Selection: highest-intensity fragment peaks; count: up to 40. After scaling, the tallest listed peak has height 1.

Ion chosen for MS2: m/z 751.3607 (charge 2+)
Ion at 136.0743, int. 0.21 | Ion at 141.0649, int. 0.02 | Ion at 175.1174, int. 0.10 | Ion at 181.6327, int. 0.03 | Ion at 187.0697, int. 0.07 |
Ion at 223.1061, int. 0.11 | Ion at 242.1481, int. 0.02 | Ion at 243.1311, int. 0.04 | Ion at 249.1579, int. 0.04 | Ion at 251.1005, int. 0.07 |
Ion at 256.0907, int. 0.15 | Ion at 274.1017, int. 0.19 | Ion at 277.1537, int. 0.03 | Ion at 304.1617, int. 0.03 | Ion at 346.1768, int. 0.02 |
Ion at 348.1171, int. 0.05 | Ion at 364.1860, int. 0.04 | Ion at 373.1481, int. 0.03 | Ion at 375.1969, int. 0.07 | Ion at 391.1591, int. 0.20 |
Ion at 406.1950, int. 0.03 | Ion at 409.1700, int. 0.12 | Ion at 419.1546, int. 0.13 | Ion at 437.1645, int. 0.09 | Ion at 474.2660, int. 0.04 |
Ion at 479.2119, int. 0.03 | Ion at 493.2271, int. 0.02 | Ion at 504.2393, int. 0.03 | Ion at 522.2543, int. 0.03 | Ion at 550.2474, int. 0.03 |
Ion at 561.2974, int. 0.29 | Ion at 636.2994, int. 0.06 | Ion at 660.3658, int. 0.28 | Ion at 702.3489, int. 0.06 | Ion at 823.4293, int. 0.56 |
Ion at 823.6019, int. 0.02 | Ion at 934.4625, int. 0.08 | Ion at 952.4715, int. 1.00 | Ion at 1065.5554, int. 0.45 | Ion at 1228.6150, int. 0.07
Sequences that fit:
1. ADSYIEYVSVAER [99%]
Formula: C66H100N16O24
Precursor error: -1.9 ppm
Share of listed intensity explained: 89%
Backbone bonds with an ion: 11 of 12
Protein match: DEAD-box ATP-dependent RNA helicase 35 (RH35, Q9LU46)
Protein's organism: Arabidopsis thaliana
Measured neutral mass: 1500.707 Da
Residues whose order the peaks leave open: A1-D2
Peak assignments: {"136.0743": "imm Y", "175.1174": "y1", "187.0697": "b2", "223.1061": "int SY-CO", "243.1311": "int IE", "249.1579": "int YI-CO", "251.1005": "int SY", "256.0907": "b3-H2O", "274.1017": "b3", "277.1537": "int YI", "304.1617": "y2", "346.1768": "int SYI-H2O", "364.1860": "int SYI", "375.1969": "y3", "406.1950": "int YIE", "409.1700": "a4", "419.1546": "b4-H2O", "437.1645": "b4", "474.2660": "y4", "479.2119": "int DSYI", "493.2271": "int SYIE", "522.2543": "a5", "550.2474": "b5", "561.2974": "y5", "660.3658": "y6", "823.4293": "y7", "934.4625": "y8-H2O", "952.4715": "y8", "1065.5554": "y9", "1228.6150": "y10"}

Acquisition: The sample is from Arabidopsis thaliana. Sample details: genotype: DCS2 overexpression (YFP tag); treatment: immunoprecipitation bait DCS2 (YFP tag). Proteins were subjected to digestion with trypsin. Note that the data were acquired on Orbitrap Fusion with HCD fragmentation.